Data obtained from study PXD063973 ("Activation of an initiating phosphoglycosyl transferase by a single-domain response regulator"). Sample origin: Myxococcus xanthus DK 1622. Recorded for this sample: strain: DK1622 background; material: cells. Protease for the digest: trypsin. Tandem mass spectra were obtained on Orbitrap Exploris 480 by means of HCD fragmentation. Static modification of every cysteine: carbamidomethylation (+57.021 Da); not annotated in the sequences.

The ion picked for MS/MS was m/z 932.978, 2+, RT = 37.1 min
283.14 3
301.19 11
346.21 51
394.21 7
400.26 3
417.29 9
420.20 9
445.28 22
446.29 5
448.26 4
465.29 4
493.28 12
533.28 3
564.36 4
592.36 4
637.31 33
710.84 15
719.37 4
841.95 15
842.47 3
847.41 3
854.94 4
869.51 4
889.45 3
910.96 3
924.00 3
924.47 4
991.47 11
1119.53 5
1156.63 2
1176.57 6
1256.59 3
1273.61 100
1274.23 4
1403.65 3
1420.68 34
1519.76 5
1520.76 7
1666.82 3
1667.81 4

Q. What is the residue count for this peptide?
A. Its length is 17 residues.

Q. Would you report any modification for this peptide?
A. No modification to report.

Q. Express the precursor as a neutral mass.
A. 1863.941 Da, found by subtracting 1.00728 from the m/z and multiplying the difference by 2.

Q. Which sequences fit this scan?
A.
* VVFVFPGQGSQWLGMGR [very strong]

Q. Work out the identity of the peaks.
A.
  420.20 y4
  533.28 y5
  719.37 y6
  847.41 y7
  991.47 y9
  1119.53 y10
  1176.57 y11
  1273.61 y12
  637.31 y12++
  1420.68 y13
  710.84 y13++
  1519.76 y14
  1666.82 y15
  346.21 b3
  445.28 b4
  592.36 b5
  1256.59 y12-NH3
  1403.65 y13-NH3
  417.29 a4
  564.36 a5
  924.47 prec-NH3++
  283.14 int(PGQ)
  394.21 int(FVF)
  493.28 int(VFVF)
  1520.76 y14 isotope